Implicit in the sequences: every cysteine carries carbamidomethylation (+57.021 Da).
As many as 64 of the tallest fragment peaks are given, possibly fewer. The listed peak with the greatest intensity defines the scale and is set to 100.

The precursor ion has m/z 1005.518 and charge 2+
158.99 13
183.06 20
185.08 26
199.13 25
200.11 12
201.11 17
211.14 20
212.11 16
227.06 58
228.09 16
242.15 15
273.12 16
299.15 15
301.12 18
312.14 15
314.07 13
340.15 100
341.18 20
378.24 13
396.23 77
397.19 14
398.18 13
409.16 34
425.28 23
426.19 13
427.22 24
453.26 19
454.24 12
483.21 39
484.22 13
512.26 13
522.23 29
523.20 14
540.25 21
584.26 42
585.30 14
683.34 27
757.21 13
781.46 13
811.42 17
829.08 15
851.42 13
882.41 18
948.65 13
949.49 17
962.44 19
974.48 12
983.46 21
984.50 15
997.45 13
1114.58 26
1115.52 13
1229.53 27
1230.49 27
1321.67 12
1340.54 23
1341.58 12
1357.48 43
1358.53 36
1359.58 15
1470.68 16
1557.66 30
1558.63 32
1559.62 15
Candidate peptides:
#1 IPEISIQDMTAQVTSPSGK[+8.0142]	secure
Modified residues: a heavy SILAC label on K19; Formula: C79[13C]6H144N20[15N]2O31S; Calculated mass: 2009.0231 Da; Explained intensity: 64%; Taxon: Homo sapiens; Stretches of unproven order: I1-P2, G18-K19
Fragment annotation: 183.06: a2+, 211.14: b2+, 212.11: y2+, 299.15: y3+, 312.14: a3+, 340.15: b3+, 378.24: y4-H2O+, 396.23: y4+, 397.19: y4+ 13C, 425.28: a4+, 453.26: b4+, 483.21: y5+, 484.22: y5+ 13C, 512.26: a5+, 522.23: b5-H2O+, 540.25: b5+, 584.26: y6+, 585.30: y6+ 13C, 683.34: y7+, 781.46: b7+, 811.42: y8+, 882.41: y9+, 983.46: y10+, 984.50: y10+ 13C, 1114.58: y11+, 1115.52: y11+ 13C, 1229.53: y12+, 1230.49: y12+ 13C, 1340.54: y13-NH3+, 1341.58: y13-NH3+ 13C, 1357.48: y13+, 1358.53: y13+ 13C, 1470.68: y14+, 1557.66: y15+, 1558.63: y15+ 13C

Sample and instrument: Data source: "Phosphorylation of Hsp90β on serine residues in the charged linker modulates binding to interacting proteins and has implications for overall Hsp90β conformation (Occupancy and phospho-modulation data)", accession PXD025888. Organism of origin: Homo sapiens. Instrument for these spectra: Orbitrap Fusion. Fragments were measured at unit resolution, so match them within 0.5 m/z.